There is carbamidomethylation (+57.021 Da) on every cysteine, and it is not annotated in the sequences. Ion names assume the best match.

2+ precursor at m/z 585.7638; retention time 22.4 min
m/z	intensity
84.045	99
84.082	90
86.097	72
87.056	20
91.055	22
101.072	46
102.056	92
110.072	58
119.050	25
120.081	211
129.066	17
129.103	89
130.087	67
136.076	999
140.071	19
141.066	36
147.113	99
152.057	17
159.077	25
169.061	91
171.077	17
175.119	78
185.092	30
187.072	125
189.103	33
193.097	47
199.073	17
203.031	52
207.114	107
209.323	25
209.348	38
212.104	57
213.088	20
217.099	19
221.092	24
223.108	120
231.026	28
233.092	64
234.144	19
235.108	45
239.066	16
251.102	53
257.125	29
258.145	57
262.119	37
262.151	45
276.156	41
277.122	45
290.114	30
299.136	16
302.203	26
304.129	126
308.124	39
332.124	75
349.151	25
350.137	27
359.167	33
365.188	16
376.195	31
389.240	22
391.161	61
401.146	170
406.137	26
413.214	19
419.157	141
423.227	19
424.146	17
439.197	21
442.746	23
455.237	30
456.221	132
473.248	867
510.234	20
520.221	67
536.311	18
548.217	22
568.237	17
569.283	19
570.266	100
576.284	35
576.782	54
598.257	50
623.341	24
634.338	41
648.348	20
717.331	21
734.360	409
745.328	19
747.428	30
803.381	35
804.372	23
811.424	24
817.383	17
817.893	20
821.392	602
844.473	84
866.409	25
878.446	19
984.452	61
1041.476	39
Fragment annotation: 175.12 -> y(1) +R, 262.15 -> y(2) +S, 376.20 -> y(3) +N, 473.25 -> y(4) +P, 734.36 -> y(6) +FN, 821.39 -> y(7) +S, 984.45 -> y(8) +Y, 1041.48 -> y(9) +G, 187.07 -> b(2) +EG, 350.14 -> b(3) +Y, 359.17 -> y(3)-NH3, 455.24 -> y(4)-H2O, 456.22 -> y(4)-NH3, 569.28 -> y(5)-H2O, 570.27 -> y(5)-NH3, 717.33 -> y(6)-NH3, 803.38 -> y(7)-H2O, 804.37 -> y(7)-NH3, 169.06 -> b(2)-H2O, 332.12 -> b(3)-H2O, 419.16 -> b(4)-H2O, 102.06 -> a(1), 159.08 -> a(2), 193.10 -> int(GY-CO), 207.11 -> int(SF-CO), 212.10 -> int(NP), 217.10 -> int(SF-H2O), 221.09 -> int(GY), 223.11 -> int(YS-CO), 233.09 -> int(YS-H2O), 235.11 -> int(SF), 251.10 -> int(YS), 262.12 -> int(FN), 290.11 -> int(GYS-H2O), 299.14 -> int(PNS), 308.12 -> int(GYS), 349.15 -> int(SFN), 84.05 -> Imm-E-H2O, 87.06 -> Imm-N, 120.08 -> Imm-F, 136.08 -> Imm-Y
Peptide matches:
- EGYSFNPNSR - 99%
Modified residues: none | Chemical formula: C50H71N15O18 | Calculated mass: 1169.5102 Da | Precursor mass error: +2.5 ppm | Explained intensity: 69% | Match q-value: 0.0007 | Observed mass: 1169.513 Da | Order taken from the database: F5-N6

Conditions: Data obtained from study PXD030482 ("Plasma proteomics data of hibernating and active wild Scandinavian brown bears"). Organism: Ursus arctos arctos. Sample details: material: blood plasma (EDTA); extract: 50K MWCO filter permeate. Cleaved with trypsin. How were the spectra acquired? On Q Exactive HF, using HCD.